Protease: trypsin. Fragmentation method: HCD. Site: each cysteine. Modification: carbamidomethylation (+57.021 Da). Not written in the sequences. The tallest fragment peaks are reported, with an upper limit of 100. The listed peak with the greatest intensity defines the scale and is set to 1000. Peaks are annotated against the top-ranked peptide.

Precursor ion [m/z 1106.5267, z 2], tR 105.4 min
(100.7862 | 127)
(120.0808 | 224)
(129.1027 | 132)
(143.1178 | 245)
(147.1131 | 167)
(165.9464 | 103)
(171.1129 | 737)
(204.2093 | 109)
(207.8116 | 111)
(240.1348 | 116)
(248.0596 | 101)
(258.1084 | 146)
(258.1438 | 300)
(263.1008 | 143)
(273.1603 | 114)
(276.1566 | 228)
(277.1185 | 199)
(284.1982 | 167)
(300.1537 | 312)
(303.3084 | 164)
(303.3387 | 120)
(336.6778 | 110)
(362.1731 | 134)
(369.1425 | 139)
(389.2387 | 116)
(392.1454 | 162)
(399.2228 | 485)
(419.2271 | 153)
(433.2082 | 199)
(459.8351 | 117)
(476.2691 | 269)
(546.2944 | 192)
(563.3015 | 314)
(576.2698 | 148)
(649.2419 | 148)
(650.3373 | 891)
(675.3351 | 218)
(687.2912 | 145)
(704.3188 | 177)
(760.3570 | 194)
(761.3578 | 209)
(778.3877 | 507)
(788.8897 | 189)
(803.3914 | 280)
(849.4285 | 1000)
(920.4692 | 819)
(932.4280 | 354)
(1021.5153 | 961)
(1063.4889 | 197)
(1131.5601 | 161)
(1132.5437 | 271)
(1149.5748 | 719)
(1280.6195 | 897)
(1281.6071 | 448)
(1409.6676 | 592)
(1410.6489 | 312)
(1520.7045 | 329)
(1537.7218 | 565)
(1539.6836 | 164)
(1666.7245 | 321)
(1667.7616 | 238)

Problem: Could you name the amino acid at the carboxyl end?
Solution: It is lysine (K).

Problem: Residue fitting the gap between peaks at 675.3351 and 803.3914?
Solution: With a residue mass of 128.0586, glutamine (Q) matches the gap of 128.0563.

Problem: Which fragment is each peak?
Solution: 849.4285: y8+, 1021.5153: y10+, 1280.6195: y12+, 650.3373: y6+, 920.4692: y9+, 171.1129: b2+, 1149.5748: y11+, 1409.6676: y13+, 1537.7218: y14+, 778.3877: y7+, 399.2228: b4+, 932.4280: b8+, 1520.7045: y14-NH3+, 563.3015: y5+, 300.1537: int. ALD, 258.1438: y2-H2O+, 803.3914: b7+, 1132.5437: y11-NH3+, 476.2691: y4+, 143.1178: a2+, 276.1566: y2+, 120.0808: Imm-F, 675.3351: b6+, 761.3578: y7-NH3+, 277.1185: int. FE, 1063.4889: b9+, 760.3570: y14-H2O++, 546.2944: b5+, 147.1131: y1+, 284.1982: b3+, 392.1454: int. DFE, 1131.5601: y11-H2O+, 258.1084: int. EQ, 263.1008: int. DF, 129.1027: y1-H2O+, 389.2387: y3+

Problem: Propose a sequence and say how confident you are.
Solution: VALDFEQEMQTAAQSSSIEK
Assignment confidence: 99%

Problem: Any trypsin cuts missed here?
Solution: Zero.